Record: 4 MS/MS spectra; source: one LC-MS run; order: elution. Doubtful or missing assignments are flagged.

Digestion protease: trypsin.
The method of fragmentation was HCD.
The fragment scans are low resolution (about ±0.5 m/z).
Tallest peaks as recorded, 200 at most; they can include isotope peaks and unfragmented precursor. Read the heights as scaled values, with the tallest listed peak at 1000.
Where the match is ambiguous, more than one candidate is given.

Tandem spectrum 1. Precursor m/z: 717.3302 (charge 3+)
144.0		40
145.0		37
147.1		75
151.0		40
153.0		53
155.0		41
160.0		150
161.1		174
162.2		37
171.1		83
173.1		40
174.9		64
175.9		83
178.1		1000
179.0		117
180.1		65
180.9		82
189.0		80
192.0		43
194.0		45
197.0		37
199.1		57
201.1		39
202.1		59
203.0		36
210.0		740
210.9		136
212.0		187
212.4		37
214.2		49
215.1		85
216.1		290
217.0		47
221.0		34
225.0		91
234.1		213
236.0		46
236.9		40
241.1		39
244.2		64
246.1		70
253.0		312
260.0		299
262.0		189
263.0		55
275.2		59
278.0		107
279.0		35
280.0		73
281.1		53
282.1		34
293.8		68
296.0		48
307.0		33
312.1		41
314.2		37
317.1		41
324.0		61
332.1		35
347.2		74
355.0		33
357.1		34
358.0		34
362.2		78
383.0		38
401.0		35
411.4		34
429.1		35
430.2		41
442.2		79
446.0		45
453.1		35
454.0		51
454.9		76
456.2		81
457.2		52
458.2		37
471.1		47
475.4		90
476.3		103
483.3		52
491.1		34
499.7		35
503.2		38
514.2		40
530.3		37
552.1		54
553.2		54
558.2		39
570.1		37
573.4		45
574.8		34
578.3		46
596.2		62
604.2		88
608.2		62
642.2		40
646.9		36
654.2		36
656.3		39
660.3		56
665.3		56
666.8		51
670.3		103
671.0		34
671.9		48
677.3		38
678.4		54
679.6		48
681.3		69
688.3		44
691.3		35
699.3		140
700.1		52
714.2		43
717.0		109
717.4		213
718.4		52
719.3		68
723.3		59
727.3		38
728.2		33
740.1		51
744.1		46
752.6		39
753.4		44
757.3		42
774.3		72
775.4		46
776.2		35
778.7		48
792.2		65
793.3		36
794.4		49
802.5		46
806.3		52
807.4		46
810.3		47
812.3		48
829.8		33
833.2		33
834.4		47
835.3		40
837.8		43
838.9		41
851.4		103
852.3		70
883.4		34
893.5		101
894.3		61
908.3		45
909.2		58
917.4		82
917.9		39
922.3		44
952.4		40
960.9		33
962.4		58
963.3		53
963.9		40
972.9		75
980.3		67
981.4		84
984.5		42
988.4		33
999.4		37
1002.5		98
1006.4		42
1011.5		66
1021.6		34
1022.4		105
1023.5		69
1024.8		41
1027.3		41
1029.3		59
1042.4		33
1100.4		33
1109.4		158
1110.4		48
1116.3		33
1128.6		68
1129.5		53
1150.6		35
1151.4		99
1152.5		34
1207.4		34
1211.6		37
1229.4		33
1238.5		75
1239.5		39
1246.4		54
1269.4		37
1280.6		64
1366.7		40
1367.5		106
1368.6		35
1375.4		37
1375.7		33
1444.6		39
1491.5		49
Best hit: KTSQ[Deamidated]LTDHSEETNSDELSK (confidence 75%); alternatively KTSQLTDHSEETN[Deamidated]SDELSK (confidence 15%)
Marked peaks (top candidate):
147.1: y_1
212.0: b_2-H2O
216.1: y_2-H2O
234.1: y_2
317.1: b_3
347.2: y_3
476.3: y_4
678.4: y_6
893.5: y_8
917.4: y_16^2
981.4: b_9-H2O
999.4: b_9
1002.5: b_18^2 or y_18-H2O^2
1022.4: y_9
1023.5: y_9 iso1
1128.6: b_10
1129.5: b_10 iso1
1151.4: y_10
1152.5: y_10 iso1
1238.5: y_11
1239.5: y_11 iso1
1375.7: y_12

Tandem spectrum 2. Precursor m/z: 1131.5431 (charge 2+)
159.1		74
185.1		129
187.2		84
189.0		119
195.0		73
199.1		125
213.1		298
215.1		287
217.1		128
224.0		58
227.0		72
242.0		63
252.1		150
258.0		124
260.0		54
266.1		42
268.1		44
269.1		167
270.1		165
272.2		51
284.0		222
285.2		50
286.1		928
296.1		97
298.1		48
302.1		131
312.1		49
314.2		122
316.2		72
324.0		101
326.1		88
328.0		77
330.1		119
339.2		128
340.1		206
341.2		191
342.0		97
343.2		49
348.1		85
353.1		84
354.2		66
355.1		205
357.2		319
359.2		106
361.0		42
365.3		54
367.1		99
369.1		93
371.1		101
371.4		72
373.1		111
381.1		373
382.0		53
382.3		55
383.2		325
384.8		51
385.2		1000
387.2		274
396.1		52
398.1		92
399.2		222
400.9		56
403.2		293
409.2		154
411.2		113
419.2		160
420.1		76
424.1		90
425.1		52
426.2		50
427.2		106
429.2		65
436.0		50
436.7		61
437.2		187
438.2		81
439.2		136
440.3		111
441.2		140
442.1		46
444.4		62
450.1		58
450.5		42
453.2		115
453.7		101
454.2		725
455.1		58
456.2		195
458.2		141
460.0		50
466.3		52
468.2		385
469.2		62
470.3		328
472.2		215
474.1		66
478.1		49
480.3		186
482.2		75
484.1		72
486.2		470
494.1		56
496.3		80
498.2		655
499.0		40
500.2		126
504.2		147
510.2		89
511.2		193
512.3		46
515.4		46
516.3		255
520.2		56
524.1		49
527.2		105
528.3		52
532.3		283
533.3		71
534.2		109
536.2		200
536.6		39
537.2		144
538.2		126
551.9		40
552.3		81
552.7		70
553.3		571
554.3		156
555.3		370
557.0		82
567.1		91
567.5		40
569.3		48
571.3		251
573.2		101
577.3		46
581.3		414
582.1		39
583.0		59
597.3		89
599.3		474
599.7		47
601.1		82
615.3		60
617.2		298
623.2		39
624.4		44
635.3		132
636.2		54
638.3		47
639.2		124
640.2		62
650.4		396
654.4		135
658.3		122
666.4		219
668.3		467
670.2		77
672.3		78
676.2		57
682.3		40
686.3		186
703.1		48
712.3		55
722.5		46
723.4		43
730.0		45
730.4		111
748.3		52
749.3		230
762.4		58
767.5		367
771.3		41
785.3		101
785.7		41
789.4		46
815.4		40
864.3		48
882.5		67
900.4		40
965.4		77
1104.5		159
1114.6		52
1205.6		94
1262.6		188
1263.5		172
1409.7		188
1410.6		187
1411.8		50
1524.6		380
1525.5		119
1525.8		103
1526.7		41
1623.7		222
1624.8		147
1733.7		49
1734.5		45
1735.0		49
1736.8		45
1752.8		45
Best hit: [Carbamidomethyl]-NPELQVDFGTGTGQGGDIPFR (confidence 35%)
Marked peaks:
252.1: b_2-NH3
269.1: b_2
381.1: b_3-NH3
382.0: b_3-NH3 iso1
398.1: b_3
419.2: y_3
494.1: b_4-NH3
511.2: b_4
512.3: b_4 iso1
532.3: y_4
533.3: y_4 iso1
553.3: y_11^2
639.2: b_5
640.2: b_5 iso1
686.3: y_6-H2O
1104.5: y_11
1205.6: y_12
1262.6: y_13
1263.5: y_13 iso1
1409.7: y_14
1410.6: y_14 iso1
1524.6: y_15
1525.5: y_15 iso1
1623.7: y_16
1624.8: y_16 iso1

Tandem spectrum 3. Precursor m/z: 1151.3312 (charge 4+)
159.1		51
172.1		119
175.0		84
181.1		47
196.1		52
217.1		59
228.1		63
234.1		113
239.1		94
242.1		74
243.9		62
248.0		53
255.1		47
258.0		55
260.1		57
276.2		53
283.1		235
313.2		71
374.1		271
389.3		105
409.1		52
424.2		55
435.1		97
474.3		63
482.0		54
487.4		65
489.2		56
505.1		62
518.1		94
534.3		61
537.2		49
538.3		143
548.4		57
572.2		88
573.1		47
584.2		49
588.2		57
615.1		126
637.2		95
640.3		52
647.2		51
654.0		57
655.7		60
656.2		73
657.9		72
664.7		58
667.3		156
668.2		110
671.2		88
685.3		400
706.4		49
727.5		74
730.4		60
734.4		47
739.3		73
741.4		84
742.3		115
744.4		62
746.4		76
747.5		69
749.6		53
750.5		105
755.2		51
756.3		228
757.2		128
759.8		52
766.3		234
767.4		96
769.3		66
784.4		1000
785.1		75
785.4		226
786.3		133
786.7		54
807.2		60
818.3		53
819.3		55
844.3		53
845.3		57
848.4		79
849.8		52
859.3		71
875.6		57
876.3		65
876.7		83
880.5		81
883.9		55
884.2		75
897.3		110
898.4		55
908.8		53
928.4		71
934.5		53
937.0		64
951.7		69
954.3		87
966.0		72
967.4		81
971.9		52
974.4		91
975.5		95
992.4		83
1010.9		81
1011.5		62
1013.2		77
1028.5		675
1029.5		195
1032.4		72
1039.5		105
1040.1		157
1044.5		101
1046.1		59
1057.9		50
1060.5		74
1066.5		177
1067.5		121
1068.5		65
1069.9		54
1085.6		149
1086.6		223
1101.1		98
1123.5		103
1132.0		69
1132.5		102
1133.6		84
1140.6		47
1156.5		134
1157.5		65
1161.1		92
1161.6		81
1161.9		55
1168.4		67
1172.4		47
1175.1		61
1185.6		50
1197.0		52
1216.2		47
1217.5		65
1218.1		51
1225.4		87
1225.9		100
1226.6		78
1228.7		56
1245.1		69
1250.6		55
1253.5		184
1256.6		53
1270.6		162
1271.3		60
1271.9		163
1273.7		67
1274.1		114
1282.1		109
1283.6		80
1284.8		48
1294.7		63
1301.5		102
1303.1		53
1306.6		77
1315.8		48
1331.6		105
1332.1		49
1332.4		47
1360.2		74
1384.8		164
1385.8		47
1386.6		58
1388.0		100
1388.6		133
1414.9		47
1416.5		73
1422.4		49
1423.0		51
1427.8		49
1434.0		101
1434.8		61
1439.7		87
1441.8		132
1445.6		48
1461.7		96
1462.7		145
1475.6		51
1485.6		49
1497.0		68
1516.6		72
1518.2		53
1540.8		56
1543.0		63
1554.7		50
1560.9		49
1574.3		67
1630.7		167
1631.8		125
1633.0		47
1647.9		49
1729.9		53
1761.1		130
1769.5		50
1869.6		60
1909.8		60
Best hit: LHTDAFVPGQPFELQFLVLE[Carbamidomethyl]NEYQVFVNNKPIC[Carbamidomethyl]QFAHR (confidence 35%); alternatively LHTDAFVPGQPFELQFLVLENE[Carbamidomethyl]YQVFVNNKPIC[Carbamidomethyl]QFAHR (confidence 35%)
Marked peaks (top candidate):
175.0: y_1
234.1: b_4^2 or b_2-NH3
538.3: b_5
640.3: y_5-H2O
667.3: b_6-H2O
685.3: b_6
742.3: y_12^2
756.3: a_7
766.3: b_7-H2O
767.4: b_7-H2O iso1
784.4: b_7
818.3: y_6
1028.5: y_8
1029.5: y_8 iso1
1066.5: b_10
1067.5: b_10 iso1
1132.5: y_18^2
1156.5: y_9
1157.5: y_9 iso1
1161.1: b_20-H2O^2
1225.9: y_19^2
1270.6: y_10
1282.1: y_20^2
1331.6: y_21^2
1384.8: y_11
1385.8: y_11 iso1
1388.6: y_22^2
1439.7: b_13
1461.7: y_23^2
1630.7: y_13
1631.8: y_13 iso1
1729.9: y_14

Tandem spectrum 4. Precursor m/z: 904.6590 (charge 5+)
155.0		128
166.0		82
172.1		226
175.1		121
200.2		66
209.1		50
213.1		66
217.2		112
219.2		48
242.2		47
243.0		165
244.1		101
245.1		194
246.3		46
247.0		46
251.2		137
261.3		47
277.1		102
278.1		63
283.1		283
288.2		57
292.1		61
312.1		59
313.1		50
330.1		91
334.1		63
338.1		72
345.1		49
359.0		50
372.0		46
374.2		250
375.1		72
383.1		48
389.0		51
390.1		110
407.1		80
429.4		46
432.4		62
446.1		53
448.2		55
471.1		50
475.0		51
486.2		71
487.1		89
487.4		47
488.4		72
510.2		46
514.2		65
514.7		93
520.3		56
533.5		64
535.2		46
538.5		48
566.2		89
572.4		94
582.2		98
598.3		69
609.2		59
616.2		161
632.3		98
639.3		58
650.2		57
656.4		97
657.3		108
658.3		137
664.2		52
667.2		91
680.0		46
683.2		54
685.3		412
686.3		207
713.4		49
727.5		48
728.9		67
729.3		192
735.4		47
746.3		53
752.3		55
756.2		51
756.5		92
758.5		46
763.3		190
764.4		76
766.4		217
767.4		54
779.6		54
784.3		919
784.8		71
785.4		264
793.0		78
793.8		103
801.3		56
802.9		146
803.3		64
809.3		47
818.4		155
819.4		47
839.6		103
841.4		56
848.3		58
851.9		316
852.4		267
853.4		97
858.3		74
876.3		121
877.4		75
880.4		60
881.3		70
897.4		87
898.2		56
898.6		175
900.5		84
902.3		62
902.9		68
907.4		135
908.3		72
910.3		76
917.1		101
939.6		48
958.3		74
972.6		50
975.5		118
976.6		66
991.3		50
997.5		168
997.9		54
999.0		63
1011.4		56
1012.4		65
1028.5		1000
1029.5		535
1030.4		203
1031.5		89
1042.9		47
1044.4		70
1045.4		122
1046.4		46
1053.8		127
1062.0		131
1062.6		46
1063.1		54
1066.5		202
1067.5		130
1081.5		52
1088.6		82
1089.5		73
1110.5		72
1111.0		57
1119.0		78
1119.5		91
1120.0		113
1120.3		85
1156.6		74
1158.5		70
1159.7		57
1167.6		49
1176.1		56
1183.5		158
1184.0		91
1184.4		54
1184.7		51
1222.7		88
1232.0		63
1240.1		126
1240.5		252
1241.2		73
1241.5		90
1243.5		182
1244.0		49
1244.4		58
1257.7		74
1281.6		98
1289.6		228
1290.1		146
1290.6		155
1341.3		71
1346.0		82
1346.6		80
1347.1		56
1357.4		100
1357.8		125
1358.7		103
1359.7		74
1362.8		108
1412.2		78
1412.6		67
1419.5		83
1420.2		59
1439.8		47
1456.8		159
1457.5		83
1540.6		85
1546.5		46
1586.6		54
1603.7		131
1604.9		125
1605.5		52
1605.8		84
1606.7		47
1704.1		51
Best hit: LHTDAFVPGQPFELQFLVLENEYQVFVNSKPIC[Carbamidomethyl]QFAHR with an M+1 precursor (confidence 70%); alternatively LHTDAFVPGQ[Deamidated]PFELQFLVLENEYQVFVNSKPIC[Carbamidomethyl]QFAHR (confidence 5%); alternatively LHTDAFVPGQPFELQ[Deamidated]FLVLENEYQVFVNSKPIC[Carbamidomethyl]QFAHR (confidence 5%)
Marked peaks (top candidate):
175.1: y_1
251.2: b_2
312.1: y_2
383.1: y_3
514.7: y_8^2
582.2: b_11^2
657.3: a_6
658.3: y_5
685.3: b_6
686.3: b_6 iso1
766.4: b_7-H2O
767.4: b_7-H2O iso1
784.3: b_7
801.3: y_6-NH3
818.4: y_6
819.4: y_6 iso1
851.9: y_14^2
881.3: b_8
997.5: y_16^2
1028.5: y_8
1029.5: y_8 iso1
1062.0: y_17^2
1066.5: b_10
1067.5: b_10 iso1
1119.5: y_27^3 or y_18^2
1156.6: y_9
1183.5: y_19^2
1240.5: y_20^2
1243.5: y_10
1289.6: y_21^2
1456.8: y_12
1603.7: y_13